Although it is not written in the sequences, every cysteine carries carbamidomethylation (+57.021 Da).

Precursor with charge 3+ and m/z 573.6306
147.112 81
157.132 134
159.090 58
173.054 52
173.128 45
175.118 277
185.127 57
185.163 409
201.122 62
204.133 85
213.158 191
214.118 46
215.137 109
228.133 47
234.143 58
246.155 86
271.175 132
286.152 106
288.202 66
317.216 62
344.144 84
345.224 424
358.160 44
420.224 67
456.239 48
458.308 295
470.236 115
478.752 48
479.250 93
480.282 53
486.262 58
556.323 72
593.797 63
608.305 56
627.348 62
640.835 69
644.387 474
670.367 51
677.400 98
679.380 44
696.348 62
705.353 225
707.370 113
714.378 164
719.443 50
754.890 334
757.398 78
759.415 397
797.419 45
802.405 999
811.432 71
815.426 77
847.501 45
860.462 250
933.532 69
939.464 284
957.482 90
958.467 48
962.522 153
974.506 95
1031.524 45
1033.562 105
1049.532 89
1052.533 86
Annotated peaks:
y1	147.11
y2	234.14
y3	420.22
y5	670.37
y6	757.40
b4	486.26
b6	714.38
b7	815.43
b9	1049.53
b10++	593.80
y10-H2O++	608.31
b7-H2O	797.42
b9-H2O	1031.52
Imm-W	159.09
Peptide candidates:
* LRDTIDTFSHIWSK, 0.90
PTMs: none
Elemental formula: C78H119N21O23
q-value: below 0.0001
Protein match: U3 small nucleolar RNA-associated protein 20 (UTP20, P35194)
Protein's organism: Saccharomyces cerevisiae
Measured neutral mass: 1717.870 Da

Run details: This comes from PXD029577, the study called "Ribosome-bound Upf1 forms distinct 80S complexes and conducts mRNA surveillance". Organism of origin: Saccharomyces cerevisiae. Experimental condition: method: Orbitrap Fusion Lumos, C-terminal FLAG tag dataset. The peptides result from digestion with trypsin.